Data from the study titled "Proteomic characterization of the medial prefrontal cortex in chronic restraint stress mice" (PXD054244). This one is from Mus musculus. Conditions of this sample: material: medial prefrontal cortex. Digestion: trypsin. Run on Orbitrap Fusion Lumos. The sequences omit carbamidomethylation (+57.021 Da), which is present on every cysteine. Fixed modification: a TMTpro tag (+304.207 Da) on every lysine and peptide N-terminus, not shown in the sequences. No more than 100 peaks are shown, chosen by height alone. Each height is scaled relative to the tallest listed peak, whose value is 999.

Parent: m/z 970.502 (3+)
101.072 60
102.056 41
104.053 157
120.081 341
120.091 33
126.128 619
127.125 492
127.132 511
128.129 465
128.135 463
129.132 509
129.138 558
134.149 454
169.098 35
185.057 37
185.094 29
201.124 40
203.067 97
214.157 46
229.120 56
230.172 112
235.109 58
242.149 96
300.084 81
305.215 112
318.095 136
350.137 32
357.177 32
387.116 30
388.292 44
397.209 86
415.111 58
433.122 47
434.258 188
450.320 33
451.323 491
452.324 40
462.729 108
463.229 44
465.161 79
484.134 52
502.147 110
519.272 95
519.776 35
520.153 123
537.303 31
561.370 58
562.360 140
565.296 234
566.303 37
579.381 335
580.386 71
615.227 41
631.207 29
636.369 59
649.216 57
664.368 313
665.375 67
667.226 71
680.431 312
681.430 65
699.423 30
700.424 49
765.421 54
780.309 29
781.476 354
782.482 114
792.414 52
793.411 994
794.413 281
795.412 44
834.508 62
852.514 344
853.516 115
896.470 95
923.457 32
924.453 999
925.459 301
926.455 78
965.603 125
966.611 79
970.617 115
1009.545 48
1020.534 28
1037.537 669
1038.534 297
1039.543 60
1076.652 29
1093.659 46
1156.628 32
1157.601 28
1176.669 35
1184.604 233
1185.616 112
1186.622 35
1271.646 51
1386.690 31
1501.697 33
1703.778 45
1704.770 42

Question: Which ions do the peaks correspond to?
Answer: 451.323 y1 +K, 579.381 y2 +Q, 680.431 y3 +T, 781.476 y4 +T, 852.514 y5 +A, 965.603 y6 +L, 1093.659 y7 +Q, 434.258 b1 +E, 565.296 b2 +M, 664.368 b3 +V, 793.411 b4 +E, 924.453 b5 +M, 1037.537 b6 +L, 1184.604 b7 +F, 1271.646 b8 +S, 1501.697 b10 +DD, 561.370 y2-H2O, 562.360 y2-NH3, 834.508 y5-H2O, 537.303 a2, 636.369 a3, 765.421 a4, 1009.545 a6, 185.057 SD-H2O internal, 201.124 VE-CO internal, 203.067 SD internal, 214.157 LQ-CO internal, 229.120 VE internal, 235.109 FS internal, 242.149 LQ internal, 300.084 SDD-H2O internal, 318.095 SDD internal, 350.137 FSD internal, 357.177 DLQ internal, 433.122 DDSD internal, 465.161 FSDD internal, 101.072 imm. Q, 102.056 imm. E, 104.053 imm. M, 120.081 imm. F, 305.215 tag ion, 126.128 tag reporter, 127.125 tag reporter, 127.132 tag reporter, 128.129 tag reporter, 128.135 tag reporter, 129.132 tag reporter, 129.138 tag reporter, 134.149 tag reporter, 452.324 y1 13C, 566.303 b2 13C, 580.386 y2 13C, 665.375 b3 13C, 681.430 y3 13C, 782.482 y4 13C, 794.413 b4 13C, 795.412 b4 13C2, 853.516 y5 13C, 925.459 b5 13C, 926.455 b5 13C2, 966.611 y6 13C, 1038.534 b6 13C, 1039.543 b6 13C2, 1185.616 b7 13C, 1186.622 b7 13C2

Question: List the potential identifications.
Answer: EMVEMLFSDDSDLQLATTQK [firm]

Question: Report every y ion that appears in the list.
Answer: y1, y2, y3, y4, y5, y6 and y7.

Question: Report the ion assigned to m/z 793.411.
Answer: m/z 793.411 = b4; the first 4 residues (EMVE), charge 1+.